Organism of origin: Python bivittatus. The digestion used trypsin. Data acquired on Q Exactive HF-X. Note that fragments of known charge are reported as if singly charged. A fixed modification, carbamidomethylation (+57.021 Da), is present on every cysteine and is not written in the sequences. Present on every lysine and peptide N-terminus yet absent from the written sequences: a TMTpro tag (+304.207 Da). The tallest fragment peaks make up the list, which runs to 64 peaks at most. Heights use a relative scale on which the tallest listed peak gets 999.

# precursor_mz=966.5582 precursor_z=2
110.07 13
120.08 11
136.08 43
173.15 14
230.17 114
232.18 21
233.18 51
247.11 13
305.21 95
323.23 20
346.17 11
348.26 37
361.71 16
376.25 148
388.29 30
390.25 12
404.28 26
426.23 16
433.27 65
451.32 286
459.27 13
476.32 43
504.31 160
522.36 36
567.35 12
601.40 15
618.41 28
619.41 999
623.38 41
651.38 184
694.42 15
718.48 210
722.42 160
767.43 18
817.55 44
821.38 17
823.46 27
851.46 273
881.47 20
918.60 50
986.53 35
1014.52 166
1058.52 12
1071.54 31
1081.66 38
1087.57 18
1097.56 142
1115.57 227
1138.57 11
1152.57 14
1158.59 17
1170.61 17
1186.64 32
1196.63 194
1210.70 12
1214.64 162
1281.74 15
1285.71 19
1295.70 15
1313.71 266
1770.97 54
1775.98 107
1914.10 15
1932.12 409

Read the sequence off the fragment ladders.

At charge 2+, a precursor m/z of 966.5582 gives a neutral mass of 1931.102 Da.

The y ladder begins at 19.018 (water plus a proton) and is read from the C-terminus:
y1 451.32: +432.30 = K(+304.21)
y2 522.36: +71.04 = A
y3 619.41: +97.05 = P
y4 718.48: +99.07 = V
y5 817.55: +99.07 = V
y6 918.60: +101.05 = T
y7 1081.66: +163.06 = Y
y8 1210.70: +129.04 = E
y9 1281.74: +71.04 = A
Gap between the last y ion and the whole peptide (MH+): 650.37 = a stretch that the mass alone does not identify

b ions: N-terminus first, starting mass one proton (1.007):
b1 376.25: +375.24 = A with the terminal +304.21
b2 433.27: +57.02 = G
b3 504.31: +71.04 = A
b4 651.38: +147.07 = F
b5 722.42: +71.04 = A
b6 851.46: +129.04 = E
b7 1014.52: +163.06 = Y
b8 1115.57: +101.05 = T
b9 1214.64: +99.07 = V
b10 1313.71: +99.07 = V
Going from the last b ion to the whole peptide (MH+ minus water): 600.39 = a stretch that the mass alone does not identify

It matches AGAFAEYTVVPAK, which is 1931.101 Da by calculation.

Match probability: 99%
Assignments: 120.08 imm. F, 136.08 imm. Y, 305.21 whole tag, 348.26 a1, 376.25 b1, 433.27 b2, 451.32 y1, 476.32 a3, 504.31 b3, 522.36 y2, 601.40 y3-H2O, 619.41 y3, 623.38 a4, 651.38 b4, 694.42 a5, 718.48 y4, 722.42 b5, 817.55 y5, 823.46 a6, 851.46 b6, 918.60 y6, 986.53 a7, 1014.52 b7, 1081.66 y7, 1087.57 a8, 1097.56 b8-H2O, 1115.57 b8, 1186.64 a9, 1196.63 b9-H2O, 1210.70 y8, 1214.64 b9, 1281.74 y9, 1285.71 a10, 1295.70 b10-H2O, 1313.71 b10, 1932.12 precursor